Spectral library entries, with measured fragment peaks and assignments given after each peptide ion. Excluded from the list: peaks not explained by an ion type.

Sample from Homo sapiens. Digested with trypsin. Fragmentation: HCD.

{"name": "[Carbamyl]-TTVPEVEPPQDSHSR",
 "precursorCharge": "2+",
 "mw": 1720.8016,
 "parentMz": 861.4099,
 "mzs": [175.119,199.107,227.102,228.098,229.118,246.108,298.176,326.171,327.166,345.175,427.218,455.212,462.219,486.240,601.265,689.324,923.432,1052.473,1151.540,1377.638],
 "intensities": [0.09,0.08,0.21,0.54,0.05,0.07,0.04,0.20,0.19,0.06,0.05,0.16,0.16,0.19,0.06,0.10,0.78,0.19,0.12,1.00],
 "assignment": ["y1","int(PE-CO)","int(PE)","b2-H2O","int(EV)","b2","int(TVP)","int(VPE)","b3-H2O","b3","int(TVPE)","int(PEVE)","y8++","y4","y5","y12++","y8","y9","y10","y12"]}
ID confidence: near certain, 99%